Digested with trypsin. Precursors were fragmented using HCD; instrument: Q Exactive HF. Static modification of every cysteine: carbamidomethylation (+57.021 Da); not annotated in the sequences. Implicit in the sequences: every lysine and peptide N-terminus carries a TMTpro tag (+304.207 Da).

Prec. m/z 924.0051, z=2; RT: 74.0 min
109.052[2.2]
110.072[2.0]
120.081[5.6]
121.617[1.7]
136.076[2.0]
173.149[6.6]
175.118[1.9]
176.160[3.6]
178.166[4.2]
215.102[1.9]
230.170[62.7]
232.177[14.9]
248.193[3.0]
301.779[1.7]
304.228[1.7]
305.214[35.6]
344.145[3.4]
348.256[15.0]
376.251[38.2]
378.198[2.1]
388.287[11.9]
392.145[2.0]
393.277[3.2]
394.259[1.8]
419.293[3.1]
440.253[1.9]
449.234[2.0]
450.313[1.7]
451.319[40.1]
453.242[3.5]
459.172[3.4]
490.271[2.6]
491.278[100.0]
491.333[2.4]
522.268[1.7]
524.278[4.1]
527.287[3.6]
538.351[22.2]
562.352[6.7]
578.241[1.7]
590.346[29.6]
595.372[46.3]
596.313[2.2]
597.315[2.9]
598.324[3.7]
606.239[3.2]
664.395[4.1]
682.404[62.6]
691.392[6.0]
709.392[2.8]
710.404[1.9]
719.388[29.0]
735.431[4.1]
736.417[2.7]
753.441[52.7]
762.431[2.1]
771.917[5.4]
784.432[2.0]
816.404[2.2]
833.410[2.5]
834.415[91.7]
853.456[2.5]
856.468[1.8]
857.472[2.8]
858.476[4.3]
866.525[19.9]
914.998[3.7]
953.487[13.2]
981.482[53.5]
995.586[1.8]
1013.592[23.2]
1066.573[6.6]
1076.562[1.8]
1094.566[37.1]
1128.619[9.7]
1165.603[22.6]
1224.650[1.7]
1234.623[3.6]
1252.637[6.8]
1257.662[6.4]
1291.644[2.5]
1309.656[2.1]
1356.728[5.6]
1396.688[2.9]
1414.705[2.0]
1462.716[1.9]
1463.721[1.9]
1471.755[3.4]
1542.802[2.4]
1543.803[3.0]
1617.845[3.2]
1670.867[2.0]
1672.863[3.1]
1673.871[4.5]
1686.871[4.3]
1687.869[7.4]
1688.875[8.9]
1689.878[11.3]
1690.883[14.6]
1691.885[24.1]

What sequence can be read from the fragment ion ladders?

At charge 2+, a precursor m/z of 924.0051 gives a neutral mass of 1845.996 Da.

y ladder from the C-terminus, baseline water + proton = 19.018:
y1 451.319: +432.301 = K(+304.21)
y2 538.351: +87.032 = S
y3 595.372: +57.021 = G
y4 682.404: +87.032 = S
y5 753.441: +71.037 = A
y6 866.525: +113.084 = L/I
y7 1013.592: +147.067 = F
y8 1128.619: +115.027 = D
y9 1257.662: +129.043 = E
y10 1356.728: +99.066 = V
y11 1471.755: +115.027 = D
Step from the last y ion to MH+: 375.25 = A with the terminal +304.21

Start at 1.007 (a proton) and follow the b series from the N-terminus:
b1 376.251: +375.244 = A with the terminal +304.21
b2 491.278: +115.027 = D
b3 590.346: +99.068 = V
b4 719.388: +129.042 = E
b5 834.415: +115.027 = D
b6 981.482: +147.067 = F
b7 1094.566: +113.084 = L/I
b8 1165.603: +71.037 = A
b9 1252.637: +87.034 = S
b10 1309.656: +57.019 = G
b11 1396.688: +87.032 = S
Step from the final b ion to the whole peptide (MH+ - H2O): 432.30 = K(+304.21)

The spectrum matches ADVEDFLASGSK, whose calculated mass is 1845.997 Da. These steps cannot tell L from I.

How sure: very high
Labelled peaks: Imm-F 120.081 | DV internal 215.102 | intact tag 305.214 | DVE internal 344.145 | a1 348.256 | b1 376.251 | EDF internal 392.145 | y1 451.319 | DVED internal 459.172 | b2 491.278 | y2 538.351 | a3 562.352 | b3 590.346 | y3 595.372 | y4-H2O 664.395 | y4 682.404 | a4 691.392 | b4 719.388 | y5-H2O 735.431 | y5-NH3 736.417 | y5 753.441 | b5-H2O 816.404 | b5 834.415 | y6 866.525 | precursor-H2O++ 914.998 | a6 953.487 | b6 981.482 | y7-H2O 995.586 | y7 1013.592 | a7 1066.573 | b7-H2O 1076.562 | b7 1094.566 | y8 1128.619 | b8 1165.603 | b9-H2O 1234.623 | b9 1252.637 | y9 1257.662 | b10-H2O 1291.644 | b10 1309.656 | y10 1356.728 | b11 1396.688 | y11 1471.755